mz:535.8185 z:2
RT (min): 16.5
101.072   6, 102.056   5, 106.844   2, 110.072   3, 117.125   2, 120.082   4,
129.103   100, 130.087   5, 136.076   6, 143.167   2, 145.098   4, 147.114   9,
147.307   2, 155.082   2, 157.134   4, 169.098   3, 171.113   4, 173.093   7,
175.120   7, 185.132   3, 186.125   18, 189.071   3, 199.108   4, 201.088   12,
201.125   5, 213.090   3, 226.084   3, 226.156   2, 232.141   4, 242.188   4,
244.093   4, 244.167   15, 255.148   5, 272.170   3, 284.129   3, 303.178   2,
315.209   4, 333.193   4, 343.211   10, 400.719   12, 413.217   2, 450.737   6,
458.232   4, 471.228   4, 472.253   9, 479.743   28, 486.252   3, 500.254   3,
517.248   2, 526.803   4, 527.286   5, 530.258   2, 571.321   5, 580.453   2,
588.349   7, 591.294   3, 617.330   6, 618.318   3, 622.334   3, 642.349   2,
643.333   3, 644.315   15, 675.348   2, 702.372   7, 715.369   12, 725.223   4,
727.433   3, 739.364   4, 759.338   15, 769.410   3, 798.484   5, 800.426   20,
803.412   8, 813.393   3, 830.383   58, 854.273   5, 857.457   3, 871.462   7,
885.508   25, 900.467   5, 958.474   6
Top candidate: GKSAADLLAPK
Reliability: near certain, 99%
Close rivals: -
Mods: none
Elemental formula: C47H83N13O15
Calculated monoisotopic mass: 1069.6132 Da
Error: +8.7 ppm
Matched intensity: 33%
Backbone bonds with an ion: 8 of 10
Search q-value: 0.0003
Order not shown by the fragments: G1-K2, A5-D6
Fragment ions: y1-H2O at 129.10, y1-NH3 at 130.09, y1 at 147.11, b2-NH3 at 169.10, b2 at 186.13, y2-H2O at 226.16, y2 at 244.17, b3-H2O at 255.15, y3 at 315.21, precursor-H2O++ at 526.80, b6 at 530.26, b7 at 643.33, y7 at 727.43, y8 at 798.48, y9 at 885.51

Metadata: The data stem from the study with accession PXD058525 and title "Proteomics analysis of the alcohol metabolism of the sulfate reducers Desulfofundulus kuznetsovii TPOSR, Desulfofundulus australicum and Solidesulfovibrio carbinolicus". Sample details: material: cells; genotype: wild type; treatment: electron donor: methanol; dose: 20 mM; medium: sulfate basal medium with cobalt and vitamin B12; time: mid-exponential phase. Proteins were cut into peptides with trypsin. Instrument: Orbitrap Exploris 480, HCD.